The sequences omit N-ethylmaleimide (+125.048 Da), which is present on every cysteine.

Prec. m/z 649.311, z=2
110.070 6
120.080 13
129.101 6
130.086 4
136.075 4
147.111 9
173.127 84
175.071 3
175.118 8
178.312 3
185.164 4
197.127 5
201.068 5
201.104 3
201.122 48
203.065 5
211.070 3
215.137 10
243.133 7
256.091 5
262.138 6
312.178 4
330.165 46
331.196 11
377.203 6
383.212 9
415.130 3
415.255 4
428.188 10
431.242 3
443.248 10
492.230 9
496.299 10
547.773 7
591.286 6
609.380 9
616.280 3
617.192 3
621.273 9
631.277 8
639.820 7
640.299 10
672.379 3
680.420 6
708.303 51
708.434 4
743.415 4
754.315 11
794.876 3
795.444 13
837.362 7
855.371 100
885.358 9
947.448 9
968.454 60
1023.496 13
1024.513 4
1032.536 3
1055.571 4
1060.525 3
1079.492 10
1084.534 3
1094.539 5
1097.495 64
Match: SLEIFSEDTEK (prob. 99%)
Modifications: none
Elemental formula: C56H88N12O23
Monoisotopic mass: 1296.6085 Da
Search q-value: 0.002
Residues the ladder does not order: S1-L2, T9-E10
Fragment assignments:
m/z 120.08: imm(F)
m/z 129.10: y1-H2O
m/z 130.09: y1-NH3
m/z 147.11: y1
m/z 173.13: a2
m/z 201.12: b2
m/z 215.14: int LE-CO
m/z 243.13: int LE
m/z 330.17: b3
m/z 377.20: y3
m/z 415.26: a4
m/z 428.19: y7++
m/z 443.25: b4
m/z 492.23: y4
m/z 621.27: y5
m/z 640.30: prec-H2O++
m/z 708.30: y6
m/z 837.36: y7-H2O
m/z 855.37: y7
m/z 968.45: y8
m/z 1079.49: y9-H2O
m/z 1097.50: y9

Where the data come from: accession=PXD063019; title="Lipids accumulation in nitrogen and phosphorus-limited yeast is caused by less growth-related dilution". Organisms in this study: Yarrowia lipolytica and Rhodotorula toruloides. The sample: strain: IFO0880; material: cells; method: label-free data-dependent acquisition, Orbitrap Fusion Lumos. Protein digestion was performed with trypsin. Fragmentation mode: HCD.